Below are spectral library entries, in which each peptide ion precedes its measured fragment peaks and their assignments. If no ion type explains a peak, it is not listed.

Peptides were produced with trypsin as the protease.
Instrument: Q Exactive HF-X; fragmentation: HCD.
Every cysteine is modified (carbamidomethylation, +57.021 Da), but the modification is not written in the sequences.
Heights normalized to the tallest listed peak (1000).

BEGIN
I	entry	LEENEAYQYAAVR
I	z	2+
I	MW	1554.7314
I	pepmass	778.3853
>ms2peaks
101.073;55 <imm(Q)>, 102.057;132 <imm(E)>, 136.078;149 <imm(Y)>,
175.121;348 <y1>, 207.115;64 <internal-AY-CO>, 215.142;796 <a2>,
216.102;62 <internal-EN-CO>, 226.086;147 <internal-EN-H2O>, 235.111;59 <internal-AY>,
241.085;59 <internal-EE-H2O>, 243.137;892 <b2>, 244.096;268 <internal-EN>,
259.095;90 <internal-EE>, 274.191;170 <y2>, 292.133;146 <internal-YQ>,
315.134;115 <internal-NEA>, 345.229;316 <y3>, 355.129;211 <internal-EEN-H2O>,
372.181;194 <b3>, 373.139;169 <internal-EEN>, 416.267;366 <y4>,
469.201;84 <b4-NH3>, 486.227;94 <b4>, 502.182;53 <internal-EENE>,
579.333;500 <y5>, 598.242;106 <b5-NH3>, 615.268;135 <b5>,
669.284;71 <b6-NH3>, 686.311;48 <b6>, 690.371;80 <y6-NH3>,
707.393;646 <y6>, 769.877;48 <precursor-NH3++>, 870.458;1000 <y7>,
941.496;908 <y8>, 1070.541;318 <y9>, 1184.584;348 <y10>,
1295.622;54 <y11-H2O>, 1296.609;95 <y11-NH3>, 1313.630;341 <y11>
END
Certainty: 0.99